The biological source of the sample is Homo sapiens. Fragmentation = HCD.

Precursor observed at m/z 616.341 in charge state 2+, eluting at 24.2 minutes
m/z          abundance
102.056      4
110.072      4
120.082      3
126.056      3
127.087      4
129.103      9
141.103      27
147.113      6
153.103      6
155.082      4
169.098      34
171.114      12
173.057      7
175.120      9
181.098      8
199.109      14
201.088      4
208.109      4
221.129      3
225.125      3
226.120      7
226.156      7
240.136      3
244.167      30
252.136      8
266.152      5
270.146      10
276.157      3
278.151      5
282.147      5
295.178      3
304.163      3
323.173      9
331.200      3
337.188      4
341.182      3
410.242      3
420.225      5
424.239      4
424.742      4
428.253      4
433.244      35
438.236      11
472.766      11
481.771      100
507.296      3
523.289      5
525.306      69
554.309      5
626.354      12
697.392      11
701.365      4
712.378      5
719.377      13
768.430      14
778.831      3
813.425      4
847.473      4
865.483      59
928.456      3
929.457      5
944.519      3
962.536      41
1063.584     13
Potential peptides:
#1 APTPPAATPPSPK (high, 99%)
Mods: none | Formula: C56H90N14O17 | Theoretical neutral mass: 1230.6608 Da | Explained intensity: 81% | Cleavages seen: 11 of 12 | From protein: Nascent polypeptide-associated complex subunit alpha, muscle-specific form (NACA, E9PAV3) | Species: Homo sapiens | Order not shown by the fragments: A1-P2
Labelled peaks: 481.771 y10++, 525.306 y5+, 865.483 y9+, 962.536 y10+, 433.244 y9++, 169.098 b2+, 244.167 y2+, 141.103 a2+, 768.430 y8+, 199.109 internal PT, 1063.584 y11+, 171.114 internal PT-CO, 626.354 y6+, 472.766 y10-H2O++, 438.236 internal PPAAT, 697.392 y7+, 270.146 b3+, 129.103 y1-H2O+, 252.136 b3-H2O+, 181.098 internal PT-H2O, 226.156 y2-H2O+, 147.113 y1+, 523.289 y11-H2O++, 266.152 internal PPA, 282.147 internal PPS, 337.188 internal PPAA, 847.473 y9-H2O+, 424.742 y9-H2O++ 13C, 424.239 y9-H2O++, 428.253 y4+, 507.296 y5-H2O+, 944.519 y10-H2O+, 331.200 y3+, 240.136 internal PAA, 410.242 y4-H2O+, 341.182 internal PAAT